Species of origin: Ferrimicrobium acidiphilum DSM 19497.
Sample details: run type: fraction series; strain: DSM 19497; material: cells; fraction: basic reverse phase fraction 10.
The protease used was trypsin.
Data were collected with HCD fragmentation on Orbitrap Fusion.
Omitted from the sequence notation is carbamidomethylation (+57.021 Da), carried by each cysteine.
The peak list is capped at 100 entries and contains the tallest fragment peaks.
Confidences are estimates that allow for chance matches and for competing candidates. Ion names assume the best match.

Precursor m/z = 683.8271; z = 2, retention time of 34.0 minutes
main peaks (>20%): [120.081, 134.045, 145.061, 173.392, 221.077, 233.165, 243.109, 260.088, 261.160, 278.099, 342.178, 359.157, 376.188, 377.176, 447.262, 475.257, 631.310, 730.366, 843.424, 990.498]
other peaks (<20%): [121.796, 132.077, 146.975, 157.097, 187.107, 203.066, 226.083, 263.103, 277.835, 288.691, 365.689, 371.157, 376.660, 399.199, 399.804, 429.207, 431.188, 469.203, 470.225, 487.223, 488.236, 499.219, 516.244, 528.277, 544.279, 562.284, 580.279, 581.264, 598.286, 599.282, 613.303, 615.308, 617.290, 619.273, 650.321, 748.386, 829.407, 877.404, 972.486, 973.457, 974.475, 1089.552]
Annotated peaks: y1 +D = 134.045; y2 +S = 221.077; y3 +G = 278.099; y6 +NQV = 619.273; b2 +IF = 261.160; b3 +D = 376.188; b4 +V = 475.257; b5 +S = 562.284; b7 +SV = 748.386; b9 +NQ = 990.498; b10 +V = 1089.552; y2-H2O = 203.066; y3-H2O = 260.088; y4-H2O = 359.157; y5-H2O = 487.223; b5-H2O = 544.279; b6-H2O = 631.310; b7-H2O = 730.366; b9-H2O = 972.486; b9-NH3 = 973.457; a2 = 233.165; a4 = 447.262; internal-GS = 145.061; internal-VG = 157.097; internal-VS = 187.107; internal-NQ = 243.109; internal-FD = 263.103; internal-VNQ = 342.178; internal-NQVG = 399.199; internal-SVNQ = 429.207; F immonium = 120.081
Possible identities:
1. IFDVSSVNQVGSD - 99%
Mods: none; Monoisotopic mass: 1365.6412 Da; Matched intensity: 70%; Cleavages seen: 9 of 12; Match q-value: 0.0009; From protein: Heme-binding protein A (hbpA, A0A0D8FTQ9); Location: 145-157; Measured neutral mass: 1365.640 Da